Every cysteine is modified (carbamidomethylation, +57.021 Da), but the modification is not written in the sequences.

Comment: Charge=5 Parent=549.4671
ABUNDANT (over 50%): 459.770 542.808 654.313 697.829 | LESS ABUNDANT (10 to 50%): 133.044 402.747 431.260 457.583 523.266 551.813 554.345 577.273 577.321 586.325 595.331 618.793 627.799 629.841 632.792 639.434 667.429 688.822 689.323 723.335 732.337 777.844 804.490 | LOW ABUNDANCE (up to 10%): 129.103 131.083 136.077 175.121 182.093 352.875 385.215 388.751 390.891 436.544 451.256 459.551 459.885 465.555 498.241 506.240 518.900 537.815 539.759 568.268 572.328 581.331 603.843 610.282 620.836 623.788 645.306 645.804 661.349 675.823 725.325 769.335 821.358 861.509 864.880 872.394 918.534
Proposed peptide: unassigned
Measured neutral mass: 2742.299 Da

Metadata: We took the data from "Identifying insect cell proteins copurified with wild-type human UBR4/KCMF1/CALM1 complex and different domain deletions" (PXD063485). Derived from Trichoplusia ni. Sample details: strain: High Five cells; material: purified recombinant human UBR4/KCMF1/CALM1 complex with copurified insect proteins; extract: HisTrap affinity and size-exclusion purification. The digest was prepared with trypsin. Instrument: Orbitrap Exploris 480; fragmentation: HCD.